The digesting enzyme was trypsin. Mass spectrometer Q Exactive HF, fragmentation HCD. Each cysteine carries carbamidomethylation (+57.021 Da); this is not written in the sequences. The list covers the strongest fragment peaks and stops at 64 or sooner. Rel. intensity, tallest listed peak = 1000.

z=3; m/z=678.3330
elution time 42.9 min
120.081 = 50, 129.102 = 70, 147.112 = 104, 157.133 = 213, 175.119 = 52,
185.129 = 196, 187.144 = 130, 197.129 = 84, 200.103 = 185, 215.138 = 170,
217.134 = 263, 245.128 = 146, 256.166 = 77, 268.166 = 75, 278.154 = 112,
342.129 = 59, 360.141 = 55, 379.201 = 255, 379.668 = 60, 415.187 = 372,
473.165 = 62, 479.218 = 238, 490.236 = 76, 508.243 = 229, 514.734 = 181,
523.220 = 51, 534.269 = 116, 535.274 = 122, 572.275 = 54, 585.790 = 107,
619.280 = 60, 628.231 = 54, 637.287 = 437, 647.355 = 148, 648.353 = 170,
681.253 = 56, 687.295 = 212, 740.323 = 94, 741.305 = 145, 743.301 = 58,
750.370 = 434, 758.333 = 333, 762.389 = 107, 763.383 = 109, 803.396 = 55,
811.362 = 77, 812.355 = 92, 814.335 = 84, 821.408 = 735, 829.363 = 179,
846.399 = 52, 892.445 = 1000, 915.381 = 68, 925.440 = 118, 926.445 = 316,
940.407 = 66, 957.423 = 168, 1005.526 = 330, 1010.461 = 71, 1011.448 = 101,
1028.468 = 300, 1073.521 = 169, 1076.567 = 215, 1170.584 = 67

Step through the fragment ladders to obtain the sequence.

Precursor record: m/z 678.3330 | charge 3+ | neutral mass 2031.977 Da.

y series from the C-terminal end, starting value H2O + H+ (19.018):
y1 147.112: +128.094 = K
y2 278.154: +131.042 = M
y3 379.201: +101.047 = T
y4 508.243: +129.042 = E
y5 637.287: +129.044 = E
y6 750.370: +113.083 = L/I
y7 821.408: +71.038 = A
y8 892.445: +71.037 = A
y9 1005.526: +113.081 = L/I
y10 1076.567: +71.041 = A
The whole peptide (MH+) lies 956.42 above the last y ion, matching residues left unassigned

The b ladder begins at 1.007 (a proton) and is read from the N-terminus:
b2 215.138: +214.131 = a gap (could be L/I + T, in either order)
b ion 572.275: +357.137 = residues left unassigned
b ion 687.295: +115.020 = D
b ion 758.333: +71.038 = A
b ion 829.363: +71.030 = A
b ion 957.423: +128.060 = Q
b ion 1028.468: +71.045 = A

Combined: <gap 214.131><gap 357.137>DAAQALAALEETMK. These steps give only the mass of each gap. L stands for leucine or isoleucine, which have the same mass.

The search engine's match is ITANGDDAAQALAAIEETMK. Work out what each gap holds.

214.131 Da is IT, whose residues add up to 214.132.
357.137 Da is ANGD, whose residues add up to 357.128.
Whole peptide: calculated 2031.978 Da, measured 2031.977.

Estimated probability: 0.99
Peak annotations: 129.102 y_1-H2O | 147.112 y_1 | 157.133 AL-CO internal | 185.129 AL internal | 187.144 a_2 | 197.129 b_2-H2O | 200.103 AQ internal | 215.138 b_2 | 256.166 ALA internal | 268.166 b_3-H2O | 278.154 y_2 | 342.129 EET-H2O internal | 360.141 EET internal | 379.201 y_3 | 490.236 y_4-H2O | 508.243 y_4 | 572.275 b_6 | 619.280 y_5-H2O | 637.287 y_5 | 687.295 b_7 | 740.323 b_8-H2O | 741.305 b_8-NH3 | 750.370 y_6 | 758.333 b_8 | 803.396 y_7-H2O | 811.362 b_9-H2O | 821.408 y_7 | 829.363 b_9 | 892.445 y_8 | 940.407 b_10-NH3 | 957.423 b_10 | 1005.526 y_9 | 1010.461 b_11-H2O | 1011.448 b_11-NH3 | 1028.468 b_11 | 1076.567 y_10